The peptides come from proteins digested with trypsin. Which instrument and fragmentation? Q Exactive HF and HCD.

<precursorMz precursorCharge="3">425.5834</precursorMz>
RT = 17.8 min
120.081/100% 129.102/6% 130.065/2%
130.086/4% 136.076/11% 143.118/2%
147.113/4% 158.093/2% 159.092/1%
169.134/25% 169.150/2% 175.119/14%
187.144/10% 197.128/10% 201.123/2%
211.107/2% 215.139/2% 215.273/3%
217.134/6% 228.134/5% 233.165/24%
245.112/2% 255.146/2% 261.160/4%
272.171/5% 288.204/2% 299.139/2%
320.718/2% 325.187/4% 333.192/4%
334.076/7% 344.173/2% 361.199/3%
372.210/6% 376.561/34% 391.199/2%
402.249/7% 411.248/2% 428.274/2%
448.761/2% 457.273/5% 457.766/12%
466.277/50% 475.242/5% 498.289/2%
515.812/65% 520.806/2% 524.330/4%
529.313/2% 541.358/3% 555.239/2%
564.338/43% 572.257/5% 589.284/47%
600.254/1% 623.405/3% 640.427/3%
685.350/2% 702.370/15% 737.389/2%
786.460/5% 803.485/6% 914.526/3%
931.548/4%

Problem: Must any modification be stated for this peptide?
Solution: No modifications to list.

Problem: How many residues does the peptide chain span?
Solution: Residue count: 10.

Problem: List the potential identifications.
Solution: FPVQYVIRPR [firm]

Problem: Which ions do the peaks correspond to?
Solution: imm(F) = 120.081, y8++ = 515.812, y7++ = 466.277, y9++ = 564.338, y9+++ = 376.561, internal-PV-CO = 169.134, y1+ = 175.119, y7-NH3++ = 457.766, imm(Y) = 136.076, internal-PV = 197.128, y6++ = 402.249, a2+ = 217.134, y6+ = 803.485, y2+ = 272.171, y6-NH3+ = 786.460, internal-VQ = 228.134, y4-NH3+ = 524.330, y7+ = 931.548, internal-PVQ = 325.187, y5+ = 640.427, y7-NH3+ = 914.526, y4+ = 541.358, y5-NH3+ = 623.405, internal-VQY = 391.199, y1-NH3+ = 158.093, y3-NH3+ = 411.248, y3+ = 428.274, y2-NH3+ = 255.146, y5++ = 320.718